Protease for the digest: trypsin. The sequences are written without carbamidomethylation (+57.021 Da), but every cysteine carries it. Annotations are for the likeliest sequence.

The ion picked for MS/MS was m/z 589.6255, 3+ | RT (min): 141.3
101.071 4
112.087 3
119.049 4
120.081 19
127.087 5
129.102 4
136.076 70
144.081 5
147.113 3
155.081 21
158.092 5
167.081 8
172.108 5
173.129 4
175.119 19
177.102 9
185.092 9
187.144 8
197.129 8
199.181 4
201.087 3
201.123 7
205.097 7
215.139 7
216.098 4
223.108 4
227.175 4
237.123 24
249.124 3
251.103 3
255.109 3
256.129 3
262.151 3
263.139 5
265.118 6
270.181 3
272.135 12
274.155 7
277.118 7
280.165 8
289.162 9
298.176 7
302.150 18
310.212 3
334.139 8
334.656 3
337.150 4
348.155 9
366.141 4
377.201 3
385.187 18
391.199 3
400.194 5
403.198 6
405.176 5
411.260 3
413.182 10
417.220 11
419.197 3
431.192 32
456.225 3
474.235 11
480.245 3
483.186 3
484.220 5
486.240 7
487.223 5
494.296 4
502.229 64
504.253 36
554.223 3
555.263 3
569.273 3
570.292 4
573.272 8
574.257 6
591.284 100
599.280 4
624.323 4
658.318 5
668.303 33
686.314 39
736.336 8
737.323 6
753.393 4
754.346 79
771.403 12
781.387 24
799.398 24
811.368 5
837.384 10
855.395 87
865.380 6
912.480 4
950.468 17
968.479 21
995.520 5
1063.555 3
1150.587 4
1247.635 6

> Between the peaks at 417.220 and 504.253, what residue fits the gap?
The residue matching the gap of 87.033 is serine (S), residue mass 87.032.

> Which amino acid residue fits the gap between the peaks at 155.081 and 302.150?
The distance between the peaks is 147.069, which fits the residue mass of phenylalanine (F), 147.068.

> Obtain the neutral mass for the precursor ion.
Evaluating 3 × (m/z − 1.00728) gives 1765.855 Da.

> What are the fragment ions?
{"y(1)": 175.119, "y(2)": 289.162, "y(3)": 417.220, "y(4)": 504.253, "y(5)": 591.284, "y(6)": 754.346, "y(7)": 855.395, "y(8)": 968.479, "b(2)": 155.081, "b(3)": 302.150, "b(4)": 431.192, "b(5)": 502.229, "b(6)": 599.280, "b(7)": 686.314, "b(8)": 799.398, "b(9)": 912.480, "y(1)-NH3": 158.092, "y(2)-NH3": 272.135, "y(3)-NH3": 400.194, "y(4)-H2O": 486.240, "y(4)-NH3": 487.223, "y(5)-H2O": 573.272, "y(5)-NH3": 574.257, "y(6)-H2O": 736.336, "y(6)-NH3": 737.323, "y(7)-H2O": 837.384, "y(7)-H2O++": 419.197, "y(8)-H2O": 950.468, "y(9)-H2O": 1063.555, "y(10)-H2O": 1150.587, "y(11)-H2O": 1247.635, "y(11)-H2O++": 624.323, "b(4)-H2O": 413.182, "b(5)-H2O": 484.220, "b(7)-H2O": 668.303, "b(8)-H2O": 781.387, "b(10)-H2O": 995.520, "a(2)": 127.087, "a(3)": 274.155, "a(4)": 403.198, "a(5)": 474.235, "a(7)": 658.318, "a(8)": 771.403, "internal PS-H2O": 167.081, "internal SI-CO": 173.129, "internal GF-CO": 177.102, "internal PS": 185.092, "internal LT-CO": 187.144, "internal LT-H2O": 197.129, "internal IL-CO": 199.181, "internal EA": 201.087, "internal SI": 201.123, "internal GF": 205.097, "internal LT": 215.139, "internal SQ": 216.098, "internal YS-CO": 223.108, "internal IL": 227.175, "internal TY-CO": 237.123, "internal FE-CO": 249.124, "internal YS": 251.103, "internal APS": 256.129, "internal TY": 265.118, "internal FE": 277.118, "internal PSI-H2O": 280.165, "internal PSI": 298.176, "internal GFE": 334.139, "internal FEA": 348.155, "internal GFEA": 405.176, "internal PSIL": 411.260, "imm Q": 101.071, "imm R-NH3": 112.087, "imm F": 120.081, "imm Y": 136.076}

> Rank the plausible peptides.
PGFEAPSILTYSSQNR
Probability: 0.90